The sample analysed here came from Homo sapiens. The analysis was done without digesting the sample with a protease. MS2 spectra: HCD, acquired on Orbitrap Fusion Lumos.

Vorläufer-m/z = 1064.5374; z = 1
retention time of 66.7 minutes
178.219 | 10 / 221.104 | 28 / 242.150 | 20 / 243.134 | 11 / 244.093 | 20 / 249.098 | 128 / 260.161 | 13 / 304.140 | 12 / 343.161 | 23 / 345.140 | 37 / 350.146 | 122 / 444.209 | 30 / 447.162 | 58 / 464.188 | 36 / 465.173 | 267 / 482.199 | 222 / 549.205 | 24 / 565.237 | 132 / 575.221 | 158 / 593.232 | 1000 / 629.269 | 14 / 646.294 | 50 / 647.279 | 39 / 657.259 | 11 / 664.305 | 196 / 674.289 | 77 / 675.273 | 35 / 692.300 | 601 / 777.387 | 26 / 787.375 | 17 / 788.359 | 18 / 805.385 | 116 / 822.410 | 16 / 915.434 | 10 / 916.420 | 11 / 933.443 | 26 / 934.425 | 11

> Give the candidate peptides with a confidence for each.
(-17.03)-QHTDQVIQL
Confidence: 99%

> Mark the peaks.
593.23 = b5+ | 692.30 = b6+ | 465.17 = b4+ | 482.20 = int. HTDQ | 664.31 = a6+ | 575.22 = b5-H2O+ | 565.24 = a5+ | 249.10 = b2+ | 350.15 = b3+ | 805.39 = b7+ | 674.29 = b6-H2O+ | 447.16 = b4-H2O+ | 345.14 = int. TDQ | 675.27 = b6-NH3+ | 444.21 = int. TDQV | 221.10 = a2+ | 933.44 = b8+ | 777.39 = a7+ | 343.16 = int. DQV | 242.15 = y2-H2O+ | 244.09 = int. DQ | 788.36 = b7-NH3+ | 787.38 = b7-H2O+ | 260.16 = y2+ | 916.42 = b8-NH3+ | 915.43 = b8-H2O+

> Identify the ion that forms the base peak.
The peak at m/z 593.232 is the ion b5+, which here means the first 5 residues (QHTDQ), charge 1+.

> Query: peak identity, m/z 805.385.
m/z: 805.385 | Ion: b7+ | Description: the first 7 residues (QHTDQVI), charge 1+

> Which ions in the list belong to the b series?
b2, b3, b4, b5, b6, b7 and b8.